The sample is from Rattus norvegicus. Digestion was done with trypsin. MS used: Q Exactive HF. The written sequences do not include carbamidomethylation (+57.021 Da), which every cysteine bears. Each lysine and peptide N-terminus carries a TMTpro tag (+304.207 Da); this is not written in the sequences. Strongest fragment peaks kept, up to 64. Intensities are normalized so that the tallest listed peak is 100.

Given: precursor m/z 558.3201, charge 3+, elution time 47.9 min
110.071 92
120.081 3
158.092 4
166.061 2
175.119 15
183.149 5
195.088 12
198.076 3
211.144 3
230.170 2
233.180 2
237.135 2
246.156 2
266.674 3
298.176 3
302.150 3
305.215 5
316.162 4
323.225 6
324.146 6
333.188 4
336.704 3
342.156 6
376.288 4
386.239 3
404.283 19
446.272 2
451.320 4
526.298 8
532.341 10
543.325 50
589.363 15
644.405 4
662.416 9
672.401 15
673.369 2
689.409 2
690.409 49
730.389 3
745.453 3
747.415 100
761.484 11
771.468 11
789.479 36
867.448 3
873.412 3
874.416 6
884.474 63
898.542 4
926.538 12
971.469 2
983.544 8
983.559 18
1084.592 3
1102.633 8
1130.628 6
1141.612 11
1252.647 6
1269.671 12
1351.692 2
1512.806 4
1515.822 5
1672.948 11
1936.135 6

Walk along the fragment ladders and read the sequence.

The precursor has m/z 558.3201 and charge 3+, which gives a neutral mass of 1671.938 Da.

From the C-terminus, the y series, with water plus one proton (19.018) as its origin:
y1 175.119: +156.101 = R
y2 246.156: +71.037 = A
y3 333.188: +87.032 = S
y4 446.272: +113.084 = L/I
y5 543.325: +97.053 = P
y7 747.415: +204.090 = a gap consistent with F + G
y8 884.474: +137.059 = H
y9 983.544: +99.070 = V
y10 1084.592: +101.048 = T
y11 1141.612: +57.020 = G
y12 1269.671: +128.059 = Q
Interval from the last y ion to the full peptide (MH+): 403.27 = V with the terminal +304.21

We read the b series from the N-terminus, starting from a proton (1.007):
b1 404.283: +403.276 = V with the terminal +304.21
b2 532.341: +128.058 = Q
b3 589.363: +57.022 = G
b4 690.409: +101.046 = T
b5 789.479: +99.070 = V
b6 926.538: +137.059 = H
b7 983.559: +57.021 = G
b8 1130.628: +147.069 = F

The matched peptide reads VQGTVHGFPISAR and has a calculated mass of 1671.938 Da. Note that the steps do not separate L from I.

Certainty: 0.99
Matched peaks: 175.119 y1 +R | 246.156 y2 +A | 333.188 y3 +S | 446.272 y4 +I | 543.325 y5 +P | 747.415 y7 +GF | 884.474 y8 +H | 983.544 y9 +V | 1084.592 y10 +T | 1141.612 y11 +G | 1269.671 y12 +Q | 404.283 b1 +V | 532.341 b2 +Q | 589.363 b3 +G | 690.409 b4 +T | 789.479 b5 +V | 926.538 b6 +H | 983.559 b7 +G | 1130.628 b8 +F | 158.092 y1-NH3 | 316.162 y3-NH3 | 526.298 y5-NH3 | 673.369 y6-NH3 | 730.389 y7-NH3 | 867.448 y8-NH3 | 1252.647 y12-NH3 | 672.401 b4-H2O | 771.468 b5-H2O | 376.288 a1 | 662.416 a4 | 761.484 a5 | 898.542 a6 | 1102.633 a8 | 1672.948 p | 183.149 internal-PI-CO | 195.088 internal-HG | 211.144 internal-PI | 237.135 internal-VH | 298.176 internal-PIS | 302.150 internal-GFP | 342.156 internal-HGF | 110.071 imm. H | 120.081 imm. F | 305.215 intact tag